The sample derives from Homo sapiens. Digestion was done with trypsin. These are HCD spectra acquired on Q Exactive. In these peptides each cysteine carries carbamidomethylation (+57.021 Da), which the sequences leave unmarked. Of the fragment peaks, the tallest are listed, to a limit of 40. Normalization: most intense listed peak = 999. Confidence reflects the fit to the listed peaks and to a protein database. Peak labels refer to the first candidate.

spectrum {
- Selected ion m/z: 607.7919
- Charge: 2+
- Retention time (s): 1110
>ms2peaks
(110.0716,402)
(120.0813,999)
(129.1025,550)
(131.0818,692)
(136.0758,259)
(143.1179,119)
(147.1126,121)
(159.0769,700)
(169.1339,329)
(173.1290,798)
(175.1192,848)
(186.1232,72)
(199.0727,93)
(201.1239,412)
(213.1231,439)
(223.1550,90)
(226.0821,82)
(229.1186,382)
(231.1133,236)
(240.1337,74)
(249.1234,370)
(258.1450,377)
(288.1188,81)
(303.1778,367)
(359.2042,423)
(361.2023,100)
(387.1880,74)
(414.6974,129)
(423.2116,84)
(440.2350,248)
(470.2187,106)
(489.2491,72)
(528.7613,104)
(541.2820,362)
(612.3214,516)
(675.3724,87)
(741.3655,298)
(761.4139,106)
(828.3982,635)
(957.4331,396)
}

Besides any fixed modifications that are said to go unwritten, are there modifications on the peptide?
No, none to report.

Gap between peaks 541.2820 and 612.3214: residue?
Peak-to-peak difference 71.0394; matches alanine (A), residue mass 71.0371.

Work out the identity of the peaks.
immonium H 110.0716, a2 131.0818, b2 159.0769, y1 175.1192, internal VE-CO 201.1239, internal VE 229.1186, b3-H2O 240.1337, b3 258.1450, internal SEA 288.1188, y2 303.1778, b4 387.1880, y7++ 414.6974, y3-NH3 423.2116, y3 440.2350, y8-H2O++ 470.2187, y9++ 528.7613, y4 541.2820, y5 612.3214, y6 741.3655, y7 828.3982, y8 957.4331

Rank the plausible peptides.
SAVESEATHQR
Estimated confidence: confident, 99%

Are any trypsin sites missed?
None.

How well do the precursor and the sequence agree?
We calculate m/z 607.7916, so the error is +0.4 ppm.

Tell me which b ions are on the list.
b2, b3 and b4.

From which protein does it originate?
DNA repair protein RAD52 homolog (RAD52, P43351), residues 247 to 257.